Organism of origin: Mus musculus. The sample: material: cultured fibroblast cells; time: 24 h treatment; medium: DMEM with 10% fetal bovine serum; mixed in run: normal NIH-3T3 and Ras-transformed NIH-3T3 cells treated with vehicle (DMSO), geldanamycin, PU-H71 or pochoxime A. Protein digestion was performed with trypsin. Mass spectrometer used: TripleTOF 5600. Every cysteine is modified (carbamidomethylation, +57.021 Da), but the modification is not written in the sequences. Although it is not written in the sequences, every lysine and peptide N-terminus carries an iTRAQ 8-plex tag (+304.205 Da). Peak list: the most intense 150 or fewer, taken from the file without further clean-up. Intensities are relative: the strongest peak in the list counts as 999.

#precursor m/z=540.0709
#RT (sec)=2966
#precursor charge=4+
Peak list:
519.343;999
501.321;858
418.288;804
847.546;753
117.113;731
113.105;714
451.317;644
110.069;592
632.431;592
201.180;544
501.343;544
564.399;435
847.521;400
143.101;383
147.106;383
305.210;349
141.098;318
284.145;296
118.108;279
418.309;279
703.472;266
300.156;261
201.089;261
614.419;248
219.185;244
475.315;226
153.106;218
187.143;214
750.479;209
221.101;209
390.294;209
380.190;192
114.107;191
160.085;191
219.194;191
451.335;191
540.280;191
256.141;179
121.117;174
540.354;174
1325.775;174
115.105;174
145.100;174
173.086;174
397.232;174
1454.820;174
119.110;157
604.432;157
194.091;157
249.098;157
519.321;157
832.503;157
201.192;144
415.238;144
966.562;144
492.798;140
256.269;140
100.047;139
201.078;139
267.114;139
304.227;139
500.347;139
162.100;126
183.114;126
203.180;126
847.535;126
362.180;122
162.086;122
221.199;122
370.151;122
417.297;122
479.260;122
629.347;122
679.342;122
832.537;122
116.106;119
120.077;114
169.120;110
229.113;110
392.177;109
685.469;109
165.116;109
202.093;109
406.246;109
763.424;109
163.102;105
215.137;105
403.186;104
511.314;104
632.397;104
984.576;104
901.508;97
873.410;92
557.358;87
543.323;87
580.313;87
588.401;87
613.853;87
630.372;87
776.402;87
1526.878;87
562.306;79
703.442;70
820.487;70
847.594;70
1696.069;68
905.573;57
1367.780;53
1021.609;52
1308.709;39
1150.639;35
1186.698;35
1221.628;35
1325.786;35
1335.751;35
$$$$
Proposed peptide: LTLAEVLEHPWIK, 90%
Mods: only the fixed ones | Calculated mass: 2156.2819 Da | Explained intensity: 44% | Protein: Aurora kinase A (Aurka, P97477) | Protein positions: 363-375 | Protein's organism: Mus musculus
Peak labels: 519.343 [b2], 418.288 [b1], 117.113 [reporter], 113.105 [reporter], 451.317 [y1], 110.069 [imm H], 632.431 [b3], 501.343 [b2-H2O], 564.399 [y2], 305.210 [tag ion], 118.108 [reporter], 703.472 [b4], 300.156 [internal AEV], 614.419 [b3-H2O], 750.479 [y3], 390.294 [a1], 380.190 [internal LEH], 114.107 [reporter], 121.117 [reporter], 1325.775 [y8], 115.105 [reporter], 1454.820 [y9], 119.110 [reporter], 604.432 [a3], 832.503 [b5], 492.798 [y5^2+], 847.535 [y4], 362.180 [internal LEH-H2O], 479.260 [internal VLEH], 116.106 [reporter], 763.424 [y10^2+], 984.576 [y5], 613.853 [y7^2+]